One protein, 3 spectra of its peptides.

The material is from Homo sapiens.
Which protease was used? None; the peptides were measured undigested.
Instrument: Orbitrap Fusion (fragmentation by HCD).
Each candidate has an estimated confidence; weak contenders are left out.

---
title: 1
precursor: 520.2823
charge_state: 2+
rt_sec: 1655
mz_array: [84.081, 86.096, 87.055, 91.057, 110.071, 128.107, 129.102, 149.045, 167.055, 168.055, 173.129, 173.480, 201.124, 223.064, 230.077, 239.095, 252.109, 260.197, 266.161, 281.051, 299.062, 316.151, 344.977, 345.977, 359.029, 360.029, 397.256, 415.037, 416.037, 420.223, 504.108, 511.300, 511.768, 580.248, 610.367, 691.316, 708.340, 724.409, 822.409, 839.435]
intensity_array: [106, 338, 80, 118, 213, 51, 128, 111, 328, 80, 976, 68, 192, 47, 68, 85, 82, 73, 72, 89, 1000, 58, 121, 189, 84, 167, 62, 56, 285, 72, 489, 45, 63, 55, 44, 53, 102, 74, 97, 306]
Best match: SLDNVNHKI (0.99)
Matched peaks:
84.08,immonium K-NH3
86.10,immonium L/I
87.06,immonium N
110.07,immonium H
173.13,a2+
201.12,b2+
260.20,y2+
316.15,b3+
397.26,y3+
420.22,y7++
511.30,y4+
511.77,p-NH3++
610.37,y5+
724.41,y6+
822.41,y7-NH3+
839.44,y7+

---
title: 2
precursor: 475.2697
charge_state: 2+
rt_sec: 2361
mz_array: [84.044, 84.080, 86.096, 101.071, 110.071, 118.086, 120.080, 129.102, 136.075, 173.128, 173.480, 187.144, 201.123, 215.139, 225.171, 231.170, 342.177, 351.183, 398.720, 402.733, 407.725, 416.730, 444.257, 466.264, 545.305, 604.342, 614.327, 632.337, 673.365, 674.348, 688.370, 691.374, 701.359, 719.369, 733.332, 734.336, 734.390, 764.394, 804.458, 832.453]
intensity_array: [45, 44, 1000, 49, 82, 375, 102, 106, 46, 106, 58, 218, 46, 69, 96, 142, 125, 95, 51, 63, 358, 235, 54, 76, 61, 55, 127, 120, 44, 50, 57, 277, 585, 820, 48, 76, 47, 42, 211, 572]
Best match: RISSTSSLV (0.99)
Matched peaks:
86.10,immonium L/I
118.09,y1+
173.13,IS-CO internal
201.12,IS internal
231.17,y2+
351.18,b7-H2O++
407.73,b8-H2O++
416.73,b8++
444.26,b4+
466.26,p-H2O++
545.31,b5+
604.34,a6+
614.33,b6-H2O+
632.34,b6+
691.37,a7+
701.36,b7-H2O+
719.37,b7+
804.46,a8+
832.45,b8+

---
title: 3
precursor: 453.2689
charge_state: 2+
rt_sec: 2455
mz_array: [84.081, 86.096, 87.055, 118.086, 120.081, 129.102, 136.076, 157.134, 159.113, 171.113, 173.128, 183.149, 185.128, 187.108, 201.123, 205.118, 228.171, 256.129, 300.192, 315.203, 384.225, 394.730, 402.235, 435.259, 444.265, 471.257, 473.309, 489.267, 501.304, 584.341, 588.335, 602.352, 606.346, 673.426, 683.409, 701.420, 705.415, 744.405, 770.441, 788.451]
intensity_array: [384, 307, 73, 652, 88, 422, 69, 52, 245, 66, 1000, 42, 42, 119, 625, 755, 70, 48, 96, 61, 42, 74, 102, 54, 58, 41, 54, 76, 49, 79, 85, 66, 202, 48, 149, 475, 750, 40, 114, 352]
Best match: SLVKSSVSV (0.99)
Matched peaks:
84.08,immonium K-NH3
86.10,immonium L/I
118.09,y1+
173.13,a2+
187.11,y2-H2O+
201.12,b2+
205.12,y2+
228.17,VK internal
300.19,b3+
315.20,VKS internal
394.73,b8++
402.24,VKSS internal
444.27,p-H2O++
584.34,b6-H2O+
588.34,y6-H2O+
602.35,b6+
606.35,y6+
673.43,a7+
683.41,b7-H2O+
701.42,b7+
705.42,y7+
770.44,b8-H2O+
788.45,b8+

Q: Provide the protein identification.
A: Transcription factor TFIIIB component B'' homolog (BDP1, A6H8Y1).